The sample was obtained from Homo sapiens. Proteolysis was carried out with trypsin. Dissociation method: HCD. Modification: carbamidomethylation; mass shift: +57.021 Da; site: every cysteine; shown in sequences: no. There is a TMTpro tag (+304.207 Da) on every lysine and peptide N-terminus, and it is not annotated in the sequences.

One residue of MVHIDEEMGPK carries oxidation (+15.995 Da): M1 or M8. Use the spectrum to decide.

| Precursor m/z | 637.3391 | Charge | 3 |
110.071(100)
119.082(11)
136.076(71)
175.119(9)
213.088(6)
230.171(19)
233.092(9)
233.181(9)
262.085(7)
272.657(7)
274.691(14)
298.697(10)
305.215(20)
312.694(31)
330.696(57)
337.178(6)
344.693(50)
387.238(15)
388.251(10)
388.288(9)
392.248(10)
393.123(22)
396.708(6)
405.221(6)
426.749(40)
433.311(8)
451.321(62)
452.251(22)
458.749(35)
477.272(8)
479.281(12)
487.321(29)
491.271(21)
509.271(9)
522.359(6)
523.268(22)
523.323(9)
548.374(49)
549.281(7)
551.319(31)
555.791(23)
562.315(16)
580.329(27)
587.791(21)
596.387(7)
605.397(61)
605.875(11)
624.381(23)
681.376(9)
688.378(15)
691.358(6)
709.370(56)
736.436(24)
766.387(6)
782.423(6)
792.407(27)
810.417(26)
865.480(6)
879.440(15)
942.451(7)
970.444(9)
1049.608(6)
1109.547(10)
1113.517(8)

Site = M1; peptide = M[Oxidation]VHIDEEMGPK. b3²⁺ at 344.693, b5²⁺ at 458.749 and b2 at 551.319 will fit M1 but will not fit M8.

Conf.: 99%
Peaks accounted for: 110.071: imm H, 274.691: y2²⁺, 305.215: whole tag, 344.693: b3²⁺, 433.311: y1-H2O, 451.321: y1, 452.251: b1, 458.749: b5²⁺, 487.321: b2-CH4SO, 523.268: b6²⁺, 523.323: a2, 548.374: y2, 551.319: b2, 587.791: b7²⁺, 605.397: y3, 624.381: b3-CH4SO, 688.378: b3, 736.436: y4, 865.480: y5, 1109.547: y7